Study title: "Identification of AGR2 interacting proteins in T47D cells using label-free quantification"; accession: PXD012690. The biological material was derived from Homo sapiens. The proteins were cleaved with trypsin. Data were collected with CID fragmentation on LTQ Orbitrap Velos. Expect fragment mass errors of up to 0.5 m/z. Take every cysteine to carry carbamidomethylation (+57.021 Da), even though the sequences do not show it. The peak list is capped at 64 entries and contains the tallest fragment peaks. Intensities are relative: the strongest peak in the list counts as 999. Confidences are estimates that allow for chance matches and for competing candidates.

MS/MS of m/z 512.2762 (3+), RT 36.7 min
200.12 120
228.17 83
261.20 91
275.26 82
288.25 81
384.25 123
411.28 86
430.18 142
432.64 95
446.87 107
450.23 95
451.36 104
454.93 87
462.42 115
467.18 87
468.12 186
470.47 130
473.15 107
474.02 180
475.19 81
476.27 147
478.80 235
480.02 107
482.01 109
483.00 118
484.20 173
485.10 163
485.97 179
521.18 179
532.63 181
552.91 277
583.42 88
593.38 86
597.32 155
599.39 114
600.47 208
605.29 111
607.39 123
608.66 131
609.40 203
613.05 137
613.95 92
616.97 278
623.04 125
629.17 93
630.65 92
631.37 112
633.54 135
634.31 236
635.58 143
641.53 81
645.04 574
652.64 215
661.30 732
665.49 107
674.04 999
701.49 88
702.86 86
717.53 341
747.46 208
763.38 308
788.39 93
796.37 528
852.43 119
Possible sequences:
- TSNKPLM(ox)IIHHLD 99%
Modifications: oxidation on M7; Molecular formula: C67H111N19O20S; Intensity explained: 31%; Neutral mass: 1533.807 Da; Cleavage: one end was not made by the enzyme; Order not fixed by the main ion series: P5-M7
Identified fragments:
ion	m/z
y3	384.25
b8^2+	451.36
y4	521.18
y9^2+	552.91
y10^2+	616.97
y5	634.31
b11^2+	645.04
y11^2+	674.04
b12^2+	701.49
y12^2+	717.53
y6	747.46
b7	788.39